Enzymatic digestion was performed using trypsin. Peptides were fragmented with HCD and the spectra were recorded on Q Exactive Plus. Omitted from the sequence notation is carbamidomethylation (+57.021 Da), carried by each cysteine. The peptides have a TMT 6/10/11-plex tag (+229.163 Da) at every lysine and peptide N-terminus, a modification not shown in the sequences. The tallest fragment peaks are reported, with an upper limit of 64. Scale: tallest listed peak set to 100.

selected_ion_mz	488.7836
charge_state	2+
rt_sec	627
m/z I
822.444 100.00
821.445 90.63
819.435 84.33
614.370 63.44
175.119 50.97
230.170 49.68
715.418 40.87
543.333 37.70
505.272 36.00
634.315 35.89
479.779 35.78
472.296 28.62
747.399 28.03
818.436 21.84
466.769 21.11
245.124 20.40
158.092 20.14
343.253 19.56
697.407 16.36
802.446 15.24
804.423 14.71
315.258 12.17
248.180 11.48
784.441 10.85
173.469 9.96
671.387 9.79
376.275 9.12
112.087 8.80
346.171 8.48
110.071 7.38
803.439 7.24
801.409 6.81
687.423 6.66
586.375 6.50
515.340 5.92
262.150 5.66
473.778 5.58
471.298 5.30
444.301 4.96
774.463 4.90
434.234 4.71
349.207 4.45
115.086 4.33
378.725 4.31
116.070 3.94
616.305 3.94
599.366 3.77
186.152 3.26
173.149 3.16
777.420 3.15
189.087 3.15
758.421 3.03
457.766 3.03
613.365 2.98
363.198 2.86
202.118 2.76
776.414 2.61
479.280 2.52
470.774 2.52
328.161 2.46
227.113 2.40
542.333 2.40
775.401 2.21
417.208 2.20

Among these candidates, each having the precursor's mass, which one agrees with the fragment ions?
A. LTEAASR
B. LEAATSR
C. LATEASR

LEAATSR, listed as B.

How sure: 99%
Fragment assignments:
- immonium R-NH3, 112.09
- y1-NH3, 158.09
- y1, 175.12
- internal TS, 189.09
- cleaved tag, 230.17
- y2-NH3, 245.12
- y2, 262.15
- a1, 315.26
- b1, 343.25
- y3-NH3, 346.17
- y3, 363.20
- y4-NH3, 417.21
- y4, 434.23
- a2, 444.30
- b2, 472.30
- precursor-H2O^2, 479.78
- y5, 505.27
- a3, 515.34
- b3, 543.33
- a4, 586.38
- b4, 614.37
- y6-H2O, 616.31
- y6, 634.32
- a5, 687.42
- b5-H2O, 697.41
- b5, 715.42
- b6-H2O, 784.44
- b6, 802.45